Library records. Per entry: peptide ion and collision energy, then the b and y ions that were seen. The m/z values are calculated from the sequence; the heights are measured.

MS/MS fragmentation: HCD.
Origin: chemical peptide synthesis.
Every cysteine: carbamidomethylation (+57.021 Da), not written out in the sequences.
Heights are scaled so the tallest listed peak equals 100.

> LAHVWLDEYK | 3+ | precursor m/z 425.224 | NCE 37
147.113	53	y1
185.128	2	b2
304.171	14	b5²⁺
310.176	75	y2
322.187	100	b3
421.256	22	b4
439.219	14	y3
554.246	34	y4
607.335	9	b5
667.330	14	y5
853.409	8	y6
952.477	5	y7

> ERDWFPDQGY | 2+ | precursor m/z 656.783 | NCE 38
182.081	93	y1
239.103	34	y2
286.151	12	b2
367.161	8	y3
401.178	59	b3
579.241	18	y5
587.257	42	b4
734.326	100	b5
831.378	3	b6
946.405	72	b7
1074.464	12	b8
1131.485	7	b9

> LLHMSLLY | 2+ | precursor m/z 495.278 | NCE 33
182.081	100	y1
227.175	2	b2
295.165	12	y2
364.234	31	b3
382.194	3	y6²⁺
495.275	15	b4
582.307	45	b5
695.391	61	b6
808.475	17	b7

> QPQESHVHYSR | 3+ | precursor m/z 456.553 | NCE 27
175.119	5	y1
226.119	3	b2
262.151	10	y2
281.640	38	y4²⁺
331.174	22	y5²⁺
399.704	26	y6²⁺
425.214	44	y3
443.220	100	y7²⁺
507.741	66	y8²⁺
553.754	15	b9²⁺
562.273	75	y4
571.771	38	y9²⁺
620.297	8	y10²⁺
661.342	25	y5
798.401	4	y6
885.433	1	y7

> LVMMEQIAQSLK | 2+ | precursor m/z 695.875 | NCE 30
147.113	19	y1
213.160	94	b2
260.197	8	y2
344.200	29	b3
347.229	28	y3
458.759	2	y8²⁺
475.287	19	y4
524.279	6	y9²⁺
546.325	53	y5
589.799	14	y10²⁺
604.283	4	b5
639.333	6	y11²⁺
659.409	33	y6
732.342	9	b6
787.467	31	y7
845.426	7	b7
916.510	75	y8
1047.550	59	y9
1178.591	100	y10
1277.659	6	y11

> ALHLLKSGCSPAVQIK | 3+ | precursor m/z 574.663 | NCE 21
322.187	56	b3
328.211	22	y6²⁺
435.271	22	b4
490.771	11	b9²⁺
534.287	33	b10²⁺
587.816	22	y11²⁺
644.358	56	y12²⁺
655.414	33	y6
700.900	100	y13²⁺
731.895	22	b14²⁺
769.430	44	y14²⁺

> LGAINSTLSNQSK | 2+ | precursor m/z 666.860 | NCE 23
147.113	6	y1
171.113	12	b2
234.145	14	y2
242.150	49	b3
355.234	33	b4
362.203	6	y3
469.277	15	b5
476.246	14	y4
489.746	4	y9²⁺
546.288	17	y10²⁺
556.309	7	b6
563.278	42	y5
581.807	13	y11²⁺
610.318	10	y12²⁺
657.357	7	b7
676.362	31	y6
770.441	7	b8
777.410	35	y7
857.473	2	b9
864.442	46	y8
971.516	1	b10
978.485	100	y9
1091.569	15	y10
1099.574	3	b11
1162.606	3	y11
1186.606	2	b12
1219.628	5	y12